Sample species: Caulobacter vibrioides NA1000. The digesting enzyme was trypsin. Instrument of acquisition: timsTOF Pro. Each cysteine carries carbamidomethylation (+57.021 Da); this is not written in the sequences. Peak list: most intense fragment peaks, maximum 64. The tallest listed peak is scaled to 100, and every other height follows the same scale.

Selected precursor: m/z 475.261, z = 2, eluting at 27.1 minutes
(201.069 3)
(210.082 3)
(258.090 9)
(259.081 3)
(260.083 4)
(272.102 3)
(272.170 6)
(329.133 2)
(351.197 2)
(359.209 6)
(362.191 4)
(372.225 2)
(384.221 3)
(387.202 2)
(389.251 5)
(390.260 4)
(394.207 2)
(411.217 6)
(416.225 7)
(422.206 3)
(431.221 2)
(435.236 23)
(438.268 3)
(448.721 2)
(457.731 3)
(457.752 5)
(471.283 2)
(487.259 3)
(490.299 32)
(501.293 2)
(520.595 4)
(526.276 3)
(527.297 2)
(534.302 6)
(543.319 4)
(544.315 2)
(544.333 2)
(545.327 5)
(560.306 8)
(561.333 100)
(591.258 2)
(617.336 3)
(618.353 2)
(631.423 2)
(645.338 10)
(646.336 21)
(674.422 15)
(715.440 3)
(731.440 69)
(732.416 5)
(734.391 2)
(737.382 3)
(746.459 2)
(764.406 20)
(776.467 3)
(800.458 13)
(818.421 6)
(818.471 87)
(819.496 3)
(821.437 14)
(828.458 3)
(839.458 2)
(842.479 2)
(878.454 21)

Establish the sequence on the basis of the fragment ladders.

The neutral mass calculated from the precursor m/z 475.261 and charge 2+ is 948.507 Da.

Take water plus a proton (19.018) as the start and read the y series from the C-terminus:
y? 389.251: +370.233 = residues left unassigned
y? 490.299: +101.048 = T
y? 561.333: +71.034 = A
y? 674.422: +113.089 = L/I
y? 731.440: +57.018 = G
y? 818.471: +87.031 = S
The gap from the last y ion to the whole peptide (MH+) is 131.04, which corresponds to M

Result: MSGLAT{370.233}, incomplete where a mass is shown. Leu and Ile weigh the same, so both are written L.

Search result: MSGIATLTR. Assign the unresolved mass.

370.233 Da is LTR, whose residues add up to 370.233.
Whole peptide: calculated 948.506 Da, measured 948.507.

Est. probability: 0.99
Peaks accounted for: b2-H2O = 201.069 | b3-H2O = 258.090 | y5-H2O++ = 272.170 | y3-NH3 = 372.225 | y3 = 389.251 | y4 = 490.299 | y5-H2O = 543.319 | y5-NH3 = 544.315 | y5 = 561.333 | y6 = 674.422 | y7 = 731.440 | y8-H2O = 800.458 | y8 = 818.471